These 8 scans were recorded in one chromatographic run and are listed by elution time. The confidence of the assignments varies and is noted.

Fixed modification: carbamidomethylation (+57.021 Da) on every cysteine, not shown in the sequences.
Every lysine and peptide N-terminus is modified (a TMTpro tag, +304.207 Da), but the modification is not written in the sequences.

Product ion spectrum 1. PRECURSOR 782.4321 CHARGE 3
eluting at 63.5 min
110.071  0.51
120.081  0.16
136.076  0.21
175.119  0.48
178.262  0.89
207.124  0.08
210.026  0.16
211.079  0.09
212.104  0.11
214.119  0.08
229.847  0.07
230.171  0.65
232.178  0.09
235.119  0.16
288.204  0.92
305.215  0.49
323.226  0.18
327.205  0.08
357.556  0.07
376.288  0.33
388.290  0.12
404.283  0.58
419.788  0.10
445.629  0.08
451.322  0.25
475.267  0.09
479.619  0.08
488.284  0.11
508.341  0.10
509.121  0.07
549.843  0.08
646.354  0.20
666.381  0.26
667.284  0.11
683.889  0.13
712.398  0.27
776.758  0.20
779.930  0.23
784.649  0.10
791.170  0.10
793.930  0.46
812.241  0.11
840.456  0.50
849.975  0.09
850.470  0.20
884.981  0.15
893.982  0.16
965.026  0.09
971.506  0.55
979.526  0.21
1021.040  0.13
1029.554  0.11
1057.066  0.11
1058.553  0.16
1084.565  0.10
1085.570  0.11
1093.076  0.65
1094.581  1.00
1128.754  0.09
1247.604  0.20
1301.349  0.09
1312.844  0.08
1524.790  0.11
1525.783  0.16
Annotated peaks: 175.12 (y1); 288.20 (y2); 488.28 (y4); 646.35 (y6); 979.53 (y9); 1247.60 (y12); 840.46 (y13^2); 971.51 (y15^2); 404.28 (b1); 666.38 (b3); 549.84 (b4^2); 683.89 (b7^2); 712.40 (b8^2); 793.93 (b9^2); 850.47 (b10^2); 893.98 (b11^2); 965.03 (b13^2); 1029.55 (b14^2); 884.98 (b11-H2O^2); 1021.04 (b14-NH3^2); 376.29 (a1); 776.76 (precursor-NH3^3); 120.08 (immonium F); 136.08 (immonium Y); 305.22 (whole tag)
Interpretation: VFDKD(-h2o)GNGYISAAELR (confidence 0.85)
Mods: dehydration on D5 | Chemical formula: C93[13C]14H167N23[15N]4O31 | Calculated monoisotopic mass: 2344.2672 Da | Explained intensity: 49% | Bond coverage: 12 of 15

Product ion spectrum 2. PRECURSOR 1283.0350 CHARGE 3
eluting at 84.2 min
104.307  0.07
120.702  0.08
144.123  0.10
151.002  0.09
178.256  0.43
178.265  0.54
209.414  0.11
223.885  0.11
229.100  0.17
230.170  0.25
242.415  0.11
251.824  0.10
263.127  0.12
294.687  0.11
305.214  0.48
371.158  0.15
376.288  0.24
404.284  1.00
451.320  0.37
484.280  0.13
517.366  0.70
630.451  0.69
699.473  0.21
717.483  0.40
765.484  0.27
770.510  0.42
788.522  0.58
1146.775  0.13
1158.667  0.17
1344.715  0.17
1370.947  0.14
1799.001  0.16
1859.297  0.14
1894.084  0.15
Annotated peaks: 451.32 (y1); 765.48 (y4); 1344.72 (y18^2); 404.28 (b1); 517.37 (b2); 630.45 (b3); 717.48 (b4); 788.52 (b5); 1158.67 (b9); 699.47 (b4-H2O); 770.51 (b5-H2O); 376.29 (a1); 229.10 (internal-PM); 371.16 (internal-PSAD); 305.21 (whole tag)
Interpretation: VIISAPSADAPMFVMGVNHEKYDNSLK as its M+1 isotope (confidence 0.90)
Mods: only the fixed ones | Chemical formula: C154[13C]21H280N36[15N]6O49S2 | Calculated monoisotopic mass: 3845.0677 Da | Explained intensity: 66% | Bond coverage: 8 of 26

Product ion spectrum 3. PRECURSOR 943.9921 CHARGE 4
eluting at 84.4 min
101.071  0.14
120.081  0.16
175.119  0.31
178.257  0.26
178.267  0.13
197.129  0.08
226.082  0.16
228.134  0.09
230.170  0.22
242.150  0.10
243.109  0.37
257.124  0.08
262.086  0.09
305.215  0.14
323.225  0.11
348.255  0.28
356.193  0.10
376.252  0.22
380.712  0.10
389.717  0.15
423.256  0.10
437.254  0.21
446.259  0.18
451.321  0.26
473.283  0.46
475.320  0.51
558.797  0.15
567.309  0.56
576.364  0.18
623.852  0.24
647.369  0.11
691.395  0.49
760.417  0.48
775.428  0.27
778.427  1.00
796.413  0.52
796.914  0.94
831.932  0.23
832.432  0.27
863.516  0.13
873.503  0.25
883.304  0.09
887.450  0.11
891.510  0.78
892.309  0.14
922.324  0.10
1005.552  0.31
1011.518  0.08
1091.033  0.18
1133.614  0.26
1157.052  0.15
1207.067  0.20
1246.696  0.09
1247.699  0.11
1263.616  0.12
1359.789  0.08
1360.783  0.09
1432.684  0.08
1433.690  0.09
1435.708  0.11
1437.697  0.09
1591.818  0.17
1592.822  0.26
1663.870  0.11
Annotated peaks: 175.12 (y1); 473.28 (y4); 1591.82 (y11); 796.41 (y11^2); 831.93 (y12^2); 376.25 (b1); 475.32 (b2); 576.36 (b3); 691.40 (b4); 778.43 (b5); 891.51 (b6); 1005.55 (b7); 1133.61 (b8); 1246.70 (b9); 1359.79 (b10); 887.45 (y13-NH3^2); 760.42 (b5-H2O); 873.50 (b6-H2O); 348.26 (a1); 863.52 (a6); 228.13 (internal-IN); 242.15 (internal-QL); 243.11 (internal-NQ); 257.12 (internal-QQ); 262.09 (internal-CT); 356.19 (internal-INQ); 101.07 (immonium Q); 305.22 (whole tag); 796.91 (y11^2 iso1); 832.43 (y12^2 iso1); 1247.70 (b9 iso1); 1360.78 (b10 iso1); 1592.82 (y11 iso1)
Interpretation: AVTDSINQLITMCTQQAPGQKECDNALR as its M+2 isotope (confidence 0.50) or AVTDSINQLITMCTQQ(deam)APGQKECDNALR as its M+1 isotope (confidence 0.25) or AVTDSINQLITMCTQ(deam)QAPGQKECDNALR as its M+1 isotope (confidence 0.20)
From protein: Talin-1 (Tln1, P26039)

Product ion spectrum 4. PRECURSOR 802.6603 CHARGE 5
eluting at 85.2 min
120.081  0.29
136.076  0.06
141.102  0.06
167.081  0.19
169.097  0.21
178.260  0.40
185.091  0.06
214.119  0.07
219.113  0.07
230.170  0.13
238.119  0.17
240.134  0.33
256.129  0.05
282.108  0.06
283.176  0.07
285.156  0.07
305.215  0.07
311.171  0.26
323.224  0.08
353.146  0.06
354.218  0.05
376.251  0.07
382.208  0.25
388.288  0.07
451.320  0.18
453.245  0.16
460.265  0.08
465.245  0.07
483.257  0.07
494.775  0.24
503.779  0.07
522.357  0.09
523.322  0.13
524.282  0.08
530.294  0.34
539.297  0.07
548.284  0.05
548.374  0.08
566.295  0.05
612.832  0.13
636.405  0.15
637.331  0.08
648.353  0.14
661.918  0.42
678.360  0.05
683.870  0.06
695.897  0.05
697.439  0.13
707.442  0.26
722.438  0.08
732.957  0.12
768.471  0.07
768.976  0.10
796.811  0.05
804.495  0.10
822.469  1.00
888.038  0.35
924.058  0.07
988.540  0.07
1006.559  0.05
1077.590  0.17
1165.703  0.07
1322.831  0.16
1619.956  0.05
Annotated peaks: 451.32 (y1); 522.36 (y2); 722.44 (y4); 1322.83 (y7); 661.92 (y7^2); 697.44 (y8^2); 732.96 (y9^2); 768.47 (y10^2); 888.04 (y13^2); 376.25 (b1); 523.32 (b2); 636.41 (b3); 707.44 (b4); 822.47 (b5); 1006.56 (b7); 1077.59 (b8); 988.54 (b7-H2O); 141.10 (internal-AP-CO); 167.08 (internal-PS-H2O); 169.10 (internal-AP); 185.09 (internal-PS); 214.12 (internal-AAA); 219.11 (internal-AF); 238.12 (internal-PSA-H2O); 240.13 (internal-AAP); 256.13 (internal-PSA); 285.16 (internal-AAAA); 311.17 (internal-AAAP); 382.21 (internal-PAAAA); 453.25 (internal-PAAAAA); 483.26 (internal-PAAAAT); 120.08 (immonium F); 305.22 (whole tag); 768.98 (y10^2 iso1)
Interpretation: AFLADPSAFAAAAPAAAATTAAPAAAAAPAKAEAK as its M+1 isotope (confidence 0.90)
Mods: only the fixed ones | Chemical formula: C163[13C]21H294N40[15N]6O52 | Calculated monoisotopic mass: 4007.2302 Da | Explained intensity: 67% | Bond coverage: 15 of 34 | From protein: Large ribosomal subunit protein uL10 (Rplp0, P14869)

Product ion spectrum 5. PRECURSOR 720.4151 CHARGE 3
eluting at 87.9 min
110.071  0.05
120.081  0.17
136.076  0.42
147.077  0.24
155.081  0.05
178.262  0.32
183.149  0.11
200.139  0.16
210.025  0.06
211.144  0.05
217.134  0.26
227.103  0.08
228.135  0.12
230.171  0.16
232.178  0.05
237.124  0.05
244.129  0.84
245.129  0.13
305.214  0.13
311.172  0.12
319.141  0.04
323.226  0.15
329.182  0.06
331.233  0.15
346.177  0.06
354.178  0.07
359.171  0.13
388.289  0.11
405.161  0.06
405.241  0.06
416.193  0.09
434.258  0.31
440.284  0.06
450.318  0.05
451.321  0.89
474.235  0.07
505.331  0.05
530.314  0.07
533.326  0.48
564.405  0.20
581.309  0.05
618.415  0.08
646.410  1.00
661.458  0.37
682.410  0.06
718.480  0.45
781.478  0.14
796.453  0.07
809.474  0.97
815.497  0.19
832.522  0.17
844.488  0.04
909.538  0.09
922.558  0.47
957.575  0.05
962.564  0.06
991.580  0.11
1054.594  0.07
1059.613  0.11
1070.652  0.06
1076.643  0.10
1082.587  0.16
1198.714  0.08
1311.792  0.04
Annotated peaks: 451.32 (y1); 564.41 (y2); 661.46 (y3); 331.23 (y3^2); 718.48 (y4); 832.52 (y5); 1076.64 (y7); 434.26 (b1); 533.33 (b2); 646.41 (b3); 809.47 (b4); 922.56 (b5); 1082.59 (b6); 815.50 (y5-NH3); 962.56 (y6-NH3); 1059.61 (y7-NH3); 530.31 (y7-NH3^2); 505.33 (a2); 618.42 (a3); 781.48 (a4); 1054.59 (a6); 155.08 (internal-GP); 183.15 (internal-PI-CO); 211.14 (internal-PI); 217.13 (internal-PF-CO); 245.13 (internal-PF); 319.14 (internal-FNG); 359.17 (internal-PFN); 405.16 (internal-CPF); 416.19 (internal-PFNG); 120.08 (immonium F); 136.08 (immonium Y); 305.21 (whole tag)
Interpretation: EVIYICPFNGPIK as its M+1 isotope (confidence 0.99)
Mods: only the fixed ones | Chemical formula: C89[13C]14H162N18[15N]4O25S | Calculated monoisotopic mass: 2157.2153 Da | Explained intensity: 69% | Bond coverage: 11 of 12

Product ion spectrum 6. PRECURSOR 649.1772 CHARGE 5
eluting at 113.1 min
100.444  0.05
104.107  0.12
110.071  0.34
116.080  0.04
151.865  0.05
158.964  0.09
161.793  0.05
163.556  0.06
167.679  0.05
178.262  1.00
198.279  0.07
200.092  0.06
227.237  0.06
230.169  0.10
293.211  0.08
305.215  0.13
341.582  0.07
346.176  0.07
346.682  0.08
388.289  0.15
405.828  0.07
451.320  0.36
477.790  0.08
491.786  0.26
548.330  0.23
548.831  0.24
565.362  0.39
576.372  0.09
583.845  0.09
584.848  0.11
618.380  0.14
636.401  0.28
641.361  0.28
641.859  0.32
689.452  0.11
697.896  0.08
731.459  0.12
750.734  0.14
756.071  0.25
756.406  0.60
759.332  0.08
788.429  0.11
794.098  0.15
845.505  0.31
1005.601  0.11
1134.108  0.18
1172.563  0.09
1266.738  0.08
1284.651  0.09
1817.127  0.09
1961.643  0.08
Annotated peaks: 451.32 (y1); 565.36 (y2); 636.40 (y3); 618.38 (b3); 731.46 (b4); 845.51 (b5); 491.79 (b6^2); 548.33 (b7^2); 583.85 (b8^2); 641.36 (b9^2); 697.90 (b10^2); 756.07 (b17^3); 110.07 (immonium H); 305.22 (whole tag); 548.83 (b7^2 iso1); 641.86 (b9^2 iso1); 756.41 (b17^3 iso1)
Interpretation: AEIINHLADLLTDQREEILLANK as its M+1 isotope (confidence 0.98)
Mods: only the fixed ones | Chemical formula: C131[13C]14H244N34[15N]4O44 | Calculated monoisotopic mass: 3239.8375 Da | Explained intensity: 53% | Bond coverage: 12 of 22 | From protein: Delta-1-pyrroline-5-carboxylate synthase (Aldh18a1, Q9Z110)

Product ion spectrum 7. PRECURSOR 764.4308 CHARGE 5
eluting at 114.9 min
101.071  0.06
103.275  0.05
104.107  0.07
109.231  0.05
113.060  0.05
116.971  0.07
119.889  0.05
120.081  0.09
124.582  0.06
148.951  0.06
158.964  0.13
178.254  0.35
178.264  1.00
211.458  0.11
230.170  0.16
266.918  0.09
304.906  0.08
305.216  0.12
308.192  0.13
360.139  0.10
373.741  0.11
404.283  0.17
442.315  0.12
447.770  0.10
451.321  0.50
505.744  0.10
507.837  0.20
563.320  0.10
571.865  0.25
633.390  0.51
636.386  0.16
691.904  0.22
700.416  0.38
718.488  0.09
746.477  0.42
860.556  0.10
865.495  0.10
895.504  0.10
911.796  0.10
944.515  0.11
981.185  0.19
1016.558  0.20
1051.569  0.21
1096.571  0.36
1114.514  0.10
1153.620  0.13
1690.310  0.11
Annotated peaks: 451.32 (y1); 442.32 (y2^2); 507.84 (y3^2); 571.87 (y4^2); 636.39 (y5^2); 700.42 (y6^2); 404.28 (b1); 633.39 (b3); 746.48 (b4); 1016.56 (b15^2); 1096.57 (b16^2); 691.90 (y6-NH3^2); 101.07 (immonium Q); 120.08 (immonium F); 305.22 (whole tag)
Interpretation: VTQILQSPAFREDLECLIQEQMKK as its M+1 isotope (confidence 0.98)
Mods: only the fixed ones | Chemical formula: C150[13C]21H285N37[15N]6O49S2 | Calculated monoisotopic mass: 3816.1099 Da | Explained intensity: 46% | Bond coverage: 11 of 23 | From protein: Gamma-adducin (Add3, Q9QYB5)

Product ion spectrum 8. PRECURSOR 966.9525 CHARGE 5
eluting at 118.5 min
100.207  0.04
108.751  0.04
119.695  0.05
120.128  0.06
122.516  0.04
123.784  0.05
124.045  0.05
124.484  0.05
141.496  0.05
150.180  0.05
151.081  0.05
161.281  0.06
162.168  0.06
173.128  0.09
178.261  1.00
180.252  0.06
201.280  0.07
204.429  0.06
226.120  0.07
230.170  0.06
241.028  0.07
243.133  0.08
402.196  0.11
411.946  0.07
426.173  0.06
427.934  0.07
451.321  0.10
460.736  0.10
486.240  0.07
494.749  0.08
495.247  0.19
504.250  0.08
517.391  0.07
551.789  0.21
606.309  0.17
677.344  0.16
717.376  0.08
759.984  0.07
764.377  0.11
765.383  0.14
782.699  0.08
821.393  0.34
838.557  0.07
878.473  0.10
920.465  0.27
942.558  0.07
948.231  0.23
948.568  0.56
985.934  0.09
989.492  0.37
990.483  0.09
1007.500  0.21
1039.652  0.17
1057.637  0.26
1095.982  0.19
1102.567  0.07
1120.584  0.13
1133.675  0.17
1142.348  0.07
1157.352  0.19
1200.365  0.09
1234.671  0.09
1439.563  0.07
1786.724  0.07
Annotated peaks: 451.32 (y1); 1039.65 (y12^2); 948.23 (y19^3); 985.93 (y20^3); 606.31 (b3); 677.34 (b4); 764.38 (b5); 821.39 (b6); 920.47 (b7); 1007.50 (b8); 1120.58 (b9); 989.49 (b8-H2O); 990.48 (b8-NH3); 1102.57 (b9-H2O); 948.57 (y19^3 iso1)
Interpretation: EGN(deam)ASGVSLLEALDTILPPTRPTDKPLRLPLQDVYK (confidence 0.85)
Mods: deamidation on N3 | Chemical formula: C199[13C]21H364N48[15N]6O65 | Calculated monoisotopic mass: 4829.7364 Da | Explained intensity: 38% | Bond coverage: 11 of 35 | From protein: Elongation factor 1-alpha 2 (Eef1a2, P62631)

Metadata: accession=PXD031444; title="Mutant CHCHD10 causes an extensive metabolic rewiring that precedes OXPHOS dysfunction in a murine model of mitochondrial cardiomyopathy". The sample originates from Mus musculus. Conditions of this sample: material: heart. Peptides were generated by digestion with trypsin. Instrument: Orbitrap Fusion Lumos; fragmentation: HCD.